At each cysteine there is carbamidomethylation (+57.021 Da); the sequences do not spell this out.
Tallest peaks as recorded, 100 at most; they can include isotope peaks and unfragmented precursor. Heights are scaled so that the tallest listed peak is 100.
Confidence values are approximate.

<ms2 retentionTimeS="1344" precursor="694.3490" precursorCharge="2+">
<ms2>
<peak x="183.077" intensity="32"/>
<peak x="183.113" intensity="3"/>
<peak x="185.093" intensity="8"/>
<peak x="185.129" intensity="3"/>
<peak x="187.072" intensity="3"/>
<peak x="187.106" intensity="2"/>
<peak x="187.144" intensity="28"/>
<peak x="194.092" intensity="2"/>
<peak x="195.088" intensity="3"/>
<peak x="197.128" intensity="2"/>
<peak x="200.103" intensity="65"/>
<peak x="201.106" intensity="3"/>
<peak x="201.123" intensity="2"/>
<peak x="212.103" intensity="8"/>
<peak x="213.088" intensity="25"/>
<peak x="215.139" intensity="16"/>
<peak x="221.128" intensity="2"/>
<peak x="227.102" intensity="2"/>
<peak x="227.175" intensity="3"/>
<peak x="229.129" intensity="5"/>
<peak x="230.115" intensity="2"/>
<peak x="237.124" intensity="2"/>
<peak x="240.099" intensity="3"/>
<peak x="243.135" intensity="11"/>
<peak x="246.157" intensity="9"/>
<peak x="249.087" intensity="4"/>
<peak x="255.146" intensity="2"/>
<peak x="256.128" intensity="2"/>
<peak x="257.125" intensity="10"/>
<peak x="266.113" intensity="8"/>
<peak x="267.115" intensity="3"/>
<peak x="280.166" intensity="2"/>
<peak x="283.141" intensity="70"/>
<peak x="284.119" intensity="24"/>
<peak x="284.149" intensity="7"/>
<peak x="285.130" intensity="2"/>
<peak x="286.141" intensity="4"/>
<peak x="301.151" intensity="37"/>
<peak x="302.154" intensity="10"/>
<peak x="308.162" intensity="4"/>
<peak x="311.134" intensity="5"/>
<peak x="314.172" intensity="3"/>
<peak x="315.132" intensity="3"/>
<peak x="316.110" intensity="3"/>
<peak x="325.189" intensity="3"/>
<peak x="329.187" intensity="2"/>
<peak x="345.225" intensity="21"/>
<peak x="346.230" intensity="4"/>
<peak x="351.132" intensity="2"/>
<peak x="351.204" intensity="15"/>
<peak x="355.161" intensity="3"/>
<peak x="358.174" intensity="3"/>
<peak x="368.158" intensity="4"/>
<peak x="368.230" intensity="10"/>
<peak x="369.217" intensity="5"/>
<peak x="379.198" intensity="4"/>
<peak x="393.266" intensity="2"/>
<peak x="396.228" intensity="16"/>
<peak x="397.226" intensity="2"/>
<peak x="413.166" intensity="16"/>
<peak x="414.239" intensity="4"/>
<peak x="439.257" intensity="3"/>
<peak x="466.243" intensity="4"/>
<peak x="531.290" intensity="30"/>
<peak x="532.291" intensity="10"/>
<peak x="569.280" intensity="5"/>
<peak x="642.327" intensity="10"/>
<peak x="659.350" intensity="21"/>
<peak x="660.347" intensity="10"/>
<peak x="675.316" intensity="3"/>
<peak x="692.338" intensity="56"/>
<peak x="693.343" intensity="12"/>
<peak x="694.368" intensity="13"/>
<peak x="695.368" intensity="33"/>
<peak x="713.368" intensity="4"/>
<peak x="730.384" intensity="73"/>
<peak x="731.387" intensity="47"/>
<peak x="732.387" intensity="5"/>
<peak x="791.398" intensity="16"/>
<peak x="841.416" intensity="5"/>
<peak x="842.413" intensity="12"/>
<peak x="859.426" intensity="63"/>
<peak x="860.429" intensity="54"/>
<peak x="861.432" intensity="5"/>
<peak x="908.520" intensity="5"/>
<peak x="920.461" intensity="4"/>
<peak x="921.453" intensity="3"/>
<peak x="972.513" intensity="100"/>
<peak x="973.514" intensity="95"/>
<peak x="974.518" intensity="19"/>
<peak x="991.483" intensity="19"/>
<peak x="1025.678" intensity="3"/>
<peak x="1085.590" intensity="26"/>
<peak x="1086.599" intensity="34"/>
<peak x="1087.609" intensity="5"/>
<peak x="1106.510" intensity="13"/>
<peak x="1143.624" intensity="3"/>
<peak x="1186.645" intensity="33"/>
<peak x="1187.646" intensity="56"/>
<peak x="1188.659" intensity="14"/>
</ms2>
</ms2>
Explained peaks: y3 466.24 | y5 692.34 | y6 791.40 | y7 920.46 | y8 991.48 | y9 1106.51 | b2 185.13 | y5-NH3 675.32 | b4-H2O 379.20 | y5 isotope 693.34
Ranked matches:
1. IAPDAEVPEQYR (fairly confident)
Mods: none
Elemental formula: C61H94N16O21
Calculated mass: 1386.6779 Da
Mass error: +4.0 ppm
Explained intensity: 9%
Bond coverage: 7 of 11
Precursor neutral mass: 1386.683 Da
Residues whose order the peaks leave open: I1-A2, P8-E9, Q10-R12

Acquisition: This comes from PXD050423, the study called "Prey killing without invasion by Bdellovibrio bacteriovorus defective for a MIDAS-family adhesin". Conditions of this sample: organism: Escherichia coli prey with Bdellovibrio bacteriovorus predator; strain: B. bacteriovorus HD100 Δbd0875 on E. coli S17-1; material: empty bdelloplasts enriched by Percoll gradient; genotype: predator deletion of bd0875 (MIDAS adhesin). Proteins were cut into peptides with trypsin. Recorded with HCD fragmentation (instrument: Q Exactive).